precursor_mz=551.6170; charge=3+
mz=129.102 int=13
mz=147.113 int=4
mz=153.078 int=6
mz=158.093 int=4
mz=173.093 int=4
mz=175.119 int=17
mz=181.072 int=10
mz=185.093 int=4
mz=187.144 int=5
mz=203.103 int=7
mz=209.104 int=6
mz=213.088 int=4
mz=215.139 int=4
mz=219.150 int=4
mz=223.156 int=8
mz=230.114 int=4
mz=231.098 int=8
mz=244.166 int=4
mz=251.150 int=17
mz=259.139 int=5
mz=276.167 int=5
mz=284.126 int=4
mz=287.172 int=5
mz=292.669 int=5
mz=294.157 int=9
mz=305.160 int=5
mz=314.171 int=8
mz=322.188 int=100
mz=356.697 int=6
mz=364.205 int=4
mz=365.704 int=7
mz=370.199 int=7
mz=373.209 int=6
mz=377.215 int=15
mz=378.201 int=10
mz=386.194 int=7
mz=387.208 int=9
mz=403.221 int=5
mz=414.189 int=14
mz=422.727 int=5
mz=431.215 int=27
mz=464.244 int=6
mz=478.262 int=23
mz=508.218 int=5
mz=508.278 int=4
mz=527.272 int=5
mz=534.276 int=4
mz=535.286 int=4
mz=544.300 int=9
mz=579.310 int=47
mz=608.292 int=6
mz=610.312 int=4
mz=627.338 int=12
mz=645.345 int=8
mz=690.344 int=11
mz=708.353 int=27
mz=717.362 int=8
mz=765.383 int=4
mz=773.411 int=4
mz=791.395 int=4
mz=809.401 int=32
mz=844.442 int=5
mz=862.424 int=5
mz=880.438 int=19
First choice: [+43.0058]-HIHITQATETTTTR 0.99
PTMs: carbamylation on the N-terminus | Molecular formula: C68H113N23O25 | Calculated monoisotopic mass: 1651.8278 Da | Precursor error: +0.8 ppm | Share of listed intensity explained: 63% | Backbone bonds with an ion: 13 of 13 | Protein match: Clathrin interactor 1 (CLINT1, Q14677) | Position in protein: 261-274 | Organism: Homo sapiens
Annotation: [(153.08, "a1"), (158.09, "y1-17"), (173.09, "AT internal"), (175.12, "y1"), (181.07, "b1"), (185.09, "TT-18 internal"), (187.14, "IT-28 internal"), (203.10, "TT internal"), (213.09, "TE-18 internal"), (215.14, "IT internal"), (223.16, "IH-28 internal"), (230.11, "TQ internal"), (231.10, "TE internal"), (251.15, "IH internal"), (259.14, "y2-17"), (276.17, "y2"), (294.16, "b2"), (314.17, "b5-18(2+)"), (377.22, "y3"), (378.20, "b6-18(2+)"), (387.21, "b6(2+)"), (403.22, "a3"), (422.73, "b7(2+)"), (431.22, "b3"), (464.24, "b8-18(2+)"), (478.26, "y4"), (544.30, "b4"), (579.31, "y5"), (627.34, "b5-18"), (645.35, "b5"), (690.34, "y6-18"), (708.35, "y6"), (773.41, "b6"), (791.40, "y7-18"), (809.40, "y7"), (844.44, "b7"), (862.42, "y8-18"), (880.44, "y8")]

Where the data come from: Derived from Homo sapiens. Recorded for this sample: clinical group: histologically normal; time: adult; material: monocytes; extract: basic reversed-phase peptide fractionation; method: basic reversed-phase fractionation, LTQ Orbitrap Elite; fraction: 18. Protease used: trypsin. The technique used to fragment the peptides was HCD.